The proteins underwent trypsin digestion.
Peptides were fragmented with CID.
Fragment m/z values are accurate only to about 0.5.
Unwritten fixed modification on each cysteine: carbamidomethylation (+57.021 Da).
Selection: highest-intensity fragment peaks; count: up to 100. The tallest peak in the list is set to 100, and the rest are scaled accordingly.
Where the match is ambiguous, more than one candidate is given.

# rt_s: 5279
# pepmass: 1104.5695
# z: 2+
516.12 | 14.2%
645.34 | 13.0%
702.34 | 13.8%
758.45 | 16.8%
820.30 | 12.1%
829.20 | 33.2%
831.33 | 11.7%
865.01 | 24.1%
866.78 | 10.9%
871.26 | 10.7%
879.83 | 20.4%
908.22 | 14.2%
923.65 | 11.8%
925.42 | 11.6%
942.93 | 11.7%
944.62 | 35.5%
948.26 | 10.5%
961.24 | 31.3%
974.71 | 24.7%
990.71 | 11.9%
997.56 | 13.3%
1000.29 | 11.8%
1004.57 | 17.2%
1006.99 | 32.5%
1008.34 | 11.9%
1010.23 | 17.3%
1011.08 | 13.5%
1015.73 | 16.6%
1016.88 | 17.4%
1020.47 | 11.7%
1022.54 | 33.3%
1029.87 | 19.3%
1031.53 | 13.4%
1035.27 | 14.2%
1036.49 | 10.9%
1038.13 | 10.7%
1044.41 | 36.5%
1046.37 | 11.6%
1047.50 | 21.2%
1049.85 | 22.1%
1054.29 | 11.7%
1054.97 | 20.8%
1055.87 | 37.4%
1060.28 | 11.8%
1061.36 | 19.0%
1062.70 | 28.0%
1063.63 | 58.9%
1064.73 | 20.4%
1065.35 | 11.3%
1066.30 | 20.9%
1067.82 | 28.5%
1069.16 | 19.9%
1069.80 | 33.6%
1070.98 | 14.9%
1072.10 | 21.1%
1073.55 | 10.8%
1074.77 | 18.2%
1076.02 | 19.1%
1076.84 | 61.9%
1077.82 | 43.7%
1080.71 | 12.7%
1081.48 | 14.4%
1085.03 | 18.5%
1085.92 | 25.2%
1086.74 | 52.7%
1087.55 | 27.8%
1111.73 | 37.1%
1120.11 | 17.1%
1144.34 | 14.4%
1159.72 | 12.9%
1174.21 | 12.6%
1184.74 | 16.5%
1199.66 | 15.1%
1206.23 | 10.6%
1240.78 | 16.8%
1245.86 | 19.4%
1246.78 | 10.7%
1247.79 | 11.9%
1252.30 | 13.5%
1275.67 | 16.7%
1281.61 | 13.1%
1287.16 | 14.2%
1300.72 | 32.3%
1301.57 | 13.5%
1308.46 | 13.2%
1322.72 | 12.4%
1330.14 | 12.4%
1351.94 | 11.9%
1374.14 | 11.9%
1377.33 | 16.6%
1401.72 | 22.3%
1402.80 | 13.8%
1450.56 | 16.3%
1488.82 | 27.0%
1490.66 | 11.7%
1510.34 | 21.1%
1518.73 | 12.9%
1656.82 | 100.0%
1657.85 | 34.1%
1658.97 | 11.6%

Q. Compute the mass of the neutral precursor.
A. 2207.124 Da, from (m/z − 1.00728) × 2.

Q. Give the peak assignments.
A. y5 = 645.34; y6 +I = 758.45; y7 +W = 944.62; y8 +A = 1015.73; y11 +GVE = 1300.72; y12 +T = 1401.72; y13 +S = 1488.82; y15 +PA = 1656.82; y15²⁺ = 829.20; y17²⁺ +YT = 961.24; y8-H2O = 997.56; b7-H2O = 702.34; y11+i = 1301.57; y12+i = 1402.80; y15+i = 1657.85

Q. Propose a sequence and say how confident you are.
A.
* STVYTPASTGVEAWIWQLAK, very high

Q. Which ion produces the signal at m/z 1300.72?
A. The identity of the m/z 1300.72 peak is y11: the last 11 residues (GVEAWIWQLAK), charge 1+.